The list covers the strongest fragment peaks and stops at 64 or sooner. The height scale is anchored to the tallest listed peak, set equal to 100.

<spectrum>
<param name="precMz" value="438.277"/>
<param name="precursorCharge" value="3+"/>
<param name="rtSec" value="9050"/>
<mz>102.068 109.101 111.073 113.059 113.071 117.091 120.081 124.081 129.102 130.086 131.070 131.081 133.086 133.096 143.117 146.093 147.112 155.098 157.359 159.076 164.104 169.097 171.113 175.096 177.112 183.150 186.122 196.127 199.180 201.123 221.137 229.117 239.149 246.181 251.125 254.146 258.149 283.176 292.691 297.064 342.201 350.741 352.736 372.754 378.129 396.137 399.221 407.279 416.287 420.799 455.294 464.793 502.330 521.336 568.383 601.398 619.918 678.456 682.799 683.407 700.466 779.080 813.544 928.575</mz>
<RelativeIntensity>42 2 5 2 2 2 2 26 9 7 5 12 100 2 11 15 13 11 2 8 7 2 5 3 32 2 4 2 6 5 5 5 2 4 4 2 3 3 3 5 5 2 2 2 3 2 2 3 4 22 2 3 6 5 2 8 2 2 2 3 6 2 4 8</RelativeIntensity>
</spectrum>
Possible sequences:
1. TGLLDLVK[Carbamidomethyl]GLVK | leaning
Neutral mass: 1311.809 Da
Peak labels: 147.112 [y1+], 246.181 [y2+], 416.287 [y4+], 601.398 [y5+], 700.466 [y6+], 350.741 [y6++], 813.544 [y7+], 407.279 [y7++], 928.575 [y8+], 464.793 [y8++], 521.336 [y9++], 159.076 [b2+], 129.102 [y1-H2O+], 130.086 [y1-NH3+], 292.691 [y5-NH3++], 254.146 [b3-H2O+], 131.081 [a2+]

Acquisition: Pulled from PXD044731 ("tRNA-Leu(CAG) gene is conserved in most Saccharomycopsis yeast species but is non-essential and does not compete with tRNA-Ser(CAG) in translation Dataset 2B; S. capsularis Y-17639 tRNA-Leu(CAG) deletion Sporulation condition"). Species of origin: Saccharomycopsis capsularis. Sample conditions: strain: NRRL Y-17639; genotype: tRNA-Leu(CAG) deletion; material: cells; treatment: sporulation condition; medium: YM agar; time: 24 days at 25 °C. enzyme=trypsin. Instrument and fragmentation method: Q Exactive, HCD.